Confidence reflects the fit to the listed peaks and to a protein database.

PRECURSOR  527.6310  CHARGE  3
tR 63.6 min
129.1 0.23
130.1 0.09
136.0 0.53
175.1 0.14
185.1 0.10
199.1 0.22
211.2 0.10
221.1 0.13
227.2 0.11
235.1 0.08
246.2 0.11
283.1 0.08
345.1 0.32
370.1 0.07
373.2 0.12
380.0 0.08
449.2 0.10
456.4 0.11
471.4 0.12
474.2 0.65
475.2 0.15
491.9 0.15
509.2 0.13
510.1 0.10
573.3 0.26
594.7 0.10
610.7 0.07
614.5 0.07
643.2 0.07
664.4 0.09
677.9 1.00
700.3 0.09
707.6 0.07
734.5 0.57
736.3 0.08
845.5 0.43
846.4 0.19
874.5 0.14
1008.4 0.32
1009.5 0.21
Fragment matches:
- y1 +R, 175.1
- y2 +A, 246.2
- y3 +V, 345.1
- y4 +E, 474.2
- y5 +V, 573.3
- y6 +Y, 736.3
- y11^2, 677.9
- y12^2 +L, 734.5
- b2 +IL, 227.2
- b5 +IRF, 643.2
- b7 +SD, 845.5
- b8 +Y, 1008.4
- a2, 199.1
- Imm-Y, 136.0
- y4+i, 475.2
- b7+i, 846.4
- b8+i, 1009.5
Rank 1: ILIRFSDYVEVAR [0.99]
Molecular formula: C73H117N19O20; Precursor error: -0.7 ppm; Intensity explained: 69%; Bond coverage: 9 of 12; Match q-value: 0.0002; Taxon: Mus musculus; Observed mass: 1579.871 Da

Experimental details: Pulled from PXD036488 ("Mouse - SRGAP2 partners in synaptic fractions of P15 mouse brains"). Derived from Mus musculus. Sample details: strain: Swiss; material: brain synaptic membrane fraction; time: postnatal day 15; extract: co-immunoprecipitation, on-bead tryptic digest. Cleavage enzyme: trypsin. Mass spectrometer: Orbitrap Fusion. Fragmentation method: HCD. Fragments were measured at unit resolution, so match them within 0.5 m/z.